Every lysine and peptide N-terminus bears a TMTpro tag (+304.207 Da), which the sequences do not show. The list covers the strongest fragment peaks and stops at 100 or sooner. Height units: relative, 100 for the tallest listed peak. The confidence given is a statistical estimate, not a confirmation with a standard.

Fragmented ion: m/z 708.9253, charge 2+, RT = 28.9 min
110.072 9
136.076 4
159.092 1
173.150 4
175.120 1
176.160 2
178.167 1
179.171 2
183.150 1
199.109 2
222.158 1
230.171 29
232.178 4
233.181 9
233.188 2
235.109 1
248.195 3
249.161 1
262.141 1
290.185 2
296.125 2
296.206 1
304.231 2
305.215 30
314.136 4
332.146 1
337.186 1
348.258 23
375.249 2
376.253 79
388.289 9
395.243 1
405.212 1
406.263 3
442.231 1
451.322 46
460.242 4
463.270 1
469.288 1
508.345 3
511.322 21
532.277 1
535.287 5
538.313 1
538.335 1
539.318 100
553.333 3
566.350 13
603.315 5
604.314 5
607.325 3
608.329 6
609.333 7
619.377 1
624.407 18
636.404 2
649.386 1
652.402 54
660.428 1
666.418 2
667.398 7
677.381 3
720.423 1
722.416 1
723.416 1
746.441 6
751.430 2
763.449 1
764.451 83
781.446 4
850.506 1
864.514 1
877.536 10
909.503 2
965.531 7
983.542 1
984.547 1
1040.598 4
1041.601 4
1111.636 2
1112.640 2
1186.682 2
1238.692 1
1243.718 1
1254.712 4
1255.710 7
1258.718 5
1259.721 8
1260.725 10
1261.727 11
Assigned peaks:
| m/z | ion |
|---|---|
| 451.322 | y1 +K |
| 508.345 | y2 +G |
| 636.404 | y3 +Q |
| 751.430 | y4 +D |
| 864.514 | y5 +I |
| 406.263 | b1 +T |
| 553.333 | b2 +F |
| 666.418 | b3 +I |
| 781.446 | b4 +D |
| 909.503 | b5 +Q |
| 619.377 | y3-17 |
| 305.215 | tag ion |
Shortlist:
  TFIDQGK: good
PTMs: only the fixed ones
Molecular formula: C52[13C]14H107N11[15N]4O18
Precursor mass error: +6.4 ppm
Matched intensity: 13%
Backbone bonds with an ion: 6 of 6
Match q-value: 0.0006
From protein: GTP:AMP phosphotransferase AK3, mitochondrial (Ak3, Q9WTP7)
Taxon: Mus musculus
Residues whose order the peaks leave open: none
Apparently also in the isolation window: AYLPTDK, charge 2, m/z 708.43; its peaks: b2 539.318, y2 566.350, b3 652.402, y3 667.398, y4 764.451, b5 850.506, y5 877.536, b6 965.531, y6 1040.598

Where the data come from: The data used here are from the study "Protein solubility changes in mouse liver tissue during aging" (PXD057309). organism=Mus musculus. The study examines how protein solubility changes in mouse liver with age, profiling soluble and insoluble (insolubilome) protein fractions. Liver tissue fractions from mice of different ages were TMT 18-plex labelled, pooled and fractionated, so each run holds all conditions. Conditions of this sample: run type: fraction series; material: liver; fraction: 48. Enzyme: trypsin. The measurements used Orbitrap Exploris 480 as the mass spectrometer and HCD for fragmentation.